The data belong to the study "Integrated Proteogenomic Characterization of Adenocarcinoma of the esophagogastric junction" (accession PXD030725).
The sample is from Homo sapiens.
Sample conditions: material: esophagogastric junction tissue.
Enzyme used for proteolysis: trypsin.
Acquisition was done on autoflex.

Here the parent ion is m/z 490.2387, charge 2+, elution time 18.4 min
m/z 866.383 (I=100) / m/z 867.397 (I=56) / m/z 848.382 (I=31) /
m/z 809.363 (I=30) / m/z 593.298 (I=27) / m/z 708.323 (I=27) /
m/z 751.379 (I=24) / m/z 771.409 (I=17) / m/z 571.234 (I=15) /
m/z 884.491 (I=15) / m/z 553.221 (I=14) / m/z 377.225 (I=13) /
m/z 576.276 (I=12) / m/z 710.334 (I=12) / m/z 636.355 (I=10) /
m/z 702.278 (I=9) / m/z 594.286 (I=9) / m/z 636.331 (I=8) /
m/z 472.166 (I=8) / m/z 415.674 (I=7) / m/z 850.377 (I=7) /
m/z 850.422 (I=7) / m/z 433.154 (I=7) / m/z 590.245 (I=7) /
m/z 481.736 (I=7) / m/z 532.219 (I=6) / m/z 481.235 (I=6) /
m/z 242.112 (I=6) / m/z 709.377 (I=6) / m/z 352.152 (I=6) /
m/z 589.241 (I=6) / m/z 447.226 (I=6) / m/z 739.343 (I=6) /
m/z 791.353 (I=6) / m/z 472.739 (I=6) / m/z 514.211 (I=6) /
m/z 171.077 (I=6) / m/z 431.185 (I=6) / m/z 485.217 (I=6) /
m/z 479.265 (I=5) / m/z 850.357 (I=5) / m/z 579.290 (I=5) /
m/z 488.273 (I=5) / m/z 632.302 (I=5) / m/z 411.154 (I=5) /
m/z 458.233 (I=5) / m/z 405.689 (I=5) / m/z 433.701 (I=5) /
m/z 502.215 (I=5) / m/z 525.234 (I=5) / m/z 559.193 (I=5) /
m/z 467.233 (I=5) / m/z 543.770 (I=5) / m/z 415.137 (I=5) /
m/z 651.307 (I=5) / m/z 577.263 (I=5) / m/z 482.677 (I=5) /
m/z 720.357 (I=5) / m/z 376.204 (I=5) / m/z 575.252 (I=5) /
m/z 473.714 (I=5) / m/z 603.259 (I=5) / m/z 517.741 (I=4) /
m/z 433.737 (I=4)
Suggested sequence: LGTDDTVMK
Reliability: 99%
Mods: none | Elemental formula: C40H70N10O16S | Precursor mass error: -6.5 ppm | Backbone bonds with an ion: 6 of 8 | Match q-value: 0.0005 | Source protein: Secretagogin (SCGN, O76038) | Position in protein: 48-56 | Taxon: Homo sapiens | Observed mass: 978.463 Da | Residues whose order the peaks leave open: V7-K9
Peak assignments: 377.225 -> y3, 593.298 -> y5, 708.323 -> y6, 809.363 -> y7, 866.383 -> y8, 433.701 -> y8++, 502.215 -> b5, 603.259 -> b6, 576.276 -> y5-NH3, 791.353 -> y7-H2O, 848.382 -> y8-H2O, 481.235 -> parent-H2O++, 481.736 -> parent-NH3++, 433.154 -> int TDDT